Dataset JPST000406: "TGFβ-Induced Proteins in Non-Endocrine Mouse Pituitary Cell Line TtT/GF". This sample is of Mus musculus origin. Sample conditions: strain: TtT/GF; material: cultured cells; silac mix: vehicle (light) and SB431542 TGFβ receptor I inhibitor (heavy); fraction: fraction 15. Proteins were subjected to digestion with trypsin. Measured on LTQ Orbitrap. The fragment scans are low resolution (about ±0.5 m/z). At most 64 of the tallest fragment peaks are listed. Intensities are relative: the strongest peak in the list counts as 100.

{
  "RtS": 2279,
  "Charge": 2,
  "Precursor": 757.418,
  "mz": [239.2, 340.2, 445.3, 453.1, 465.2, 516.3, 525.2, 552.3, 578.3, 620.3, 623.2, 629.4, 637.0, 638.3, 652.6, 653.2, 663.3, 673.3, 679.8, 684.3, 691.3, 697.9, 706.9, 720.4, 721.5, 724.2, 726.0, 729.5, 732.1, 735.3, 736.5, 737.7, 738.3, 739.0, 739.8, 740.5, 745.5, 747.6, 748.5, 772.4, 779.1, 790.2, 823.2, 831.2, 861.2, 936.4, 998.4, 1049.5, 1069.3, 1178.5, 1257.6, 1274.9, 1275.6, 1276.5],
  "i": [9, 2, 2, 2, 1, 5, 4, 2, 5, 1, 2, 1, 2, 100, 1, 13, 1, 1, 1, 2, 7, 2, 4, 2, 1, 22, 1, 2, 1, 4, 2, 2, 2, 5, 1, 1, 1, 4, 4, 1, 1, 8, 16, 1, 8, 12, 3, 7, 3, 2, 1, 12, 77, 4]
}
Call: THPELLVAHAYTR[Label:13C(6)]
Posterior probability: 99%
Modified residues: a heavy SILAC label on R13 | Chemical formula: C62[13C]6H106N20O19 | Calculated monoisotopic mass: 1512.8144 Da | Taxon: Mus musculus | Neutral mass: 1512.821 Da
Annotation: y11++ = 638.3, y11 = 1275.6, y6 = 724.2, y7 = 823.2, y5 = 653.2, y8 = 936.4, b2 = 239.2, b7 = 790.2, b8 = 861.2, y9 = 1049.5, b6 = 691.3, y4 = 516.3, b5 = 578.3, y9++ = 525.2, y12++ = 706.9, y11 13C = 1276.5, b9 = 998.4, b10 = 1069.3, y10 = 1178.5, y3 = 445.3